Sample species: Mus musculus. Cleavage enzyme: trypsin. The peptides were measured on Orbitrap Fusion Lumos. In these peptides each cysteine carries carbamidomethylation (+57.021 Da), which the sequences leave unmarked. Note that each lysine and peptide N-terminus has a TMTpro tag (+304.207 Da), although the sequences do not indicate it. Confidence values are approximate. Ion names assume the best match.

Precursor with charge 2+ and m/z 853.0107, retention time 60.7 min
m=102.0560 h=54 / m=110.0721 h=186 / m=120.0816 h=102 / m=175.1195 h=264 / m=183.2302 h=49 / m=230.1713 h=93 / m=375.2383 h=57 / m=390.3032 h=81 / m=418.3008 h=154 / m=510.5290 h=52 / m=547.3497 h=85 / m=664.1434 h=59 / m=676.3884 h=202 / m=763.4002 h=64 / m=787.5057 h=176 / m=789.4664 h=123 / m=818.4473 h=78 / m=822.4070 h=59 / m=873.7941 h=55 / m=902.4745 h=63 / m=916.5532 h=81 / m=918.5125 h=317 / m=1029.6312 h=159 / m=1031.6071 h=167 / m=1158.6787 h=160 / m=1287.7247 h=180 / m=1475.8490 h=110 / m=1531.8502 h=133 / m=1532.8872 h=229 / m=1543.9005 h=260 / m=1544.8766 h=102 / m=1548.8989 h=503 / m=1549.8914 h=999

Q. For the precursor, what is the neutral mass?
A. Evaluating 2 × (m/z − 1.00728) gives 1704.007 Da.

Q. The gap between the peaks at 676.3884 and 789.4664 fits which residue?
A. Delta = 113.0780; match: leucine or isoleucine (L/I) (residue mass 113.0841).

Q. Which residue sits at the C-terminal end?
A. Residue: arginine (R).

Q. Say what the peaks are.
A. y1 +R 175.1195; y3 +SL 375.2383; y7 787.5057; y8 +E 916.5532; y9 +L 1029.6312; y10 +E 1158.6787; y11 +E 1287.7247; b1 +L 418.3008; b2 +E 547.3497; b3 +E 676.3884; b4 +L 789.4664; b5 +E 918.5125; b6 +L 1031.6071; a1 390.3032; Imm-E 102.0560

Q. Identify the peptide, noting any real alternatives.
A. LEELELLVSSLR (99%)

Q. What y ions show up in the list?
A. y1, y3, y7, y8, y9, y10 and y11.

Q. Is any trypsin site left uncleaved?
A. Zero.

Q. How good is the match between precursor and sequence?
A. m/z (calc) = 853.0070; error = +4.4 ppm.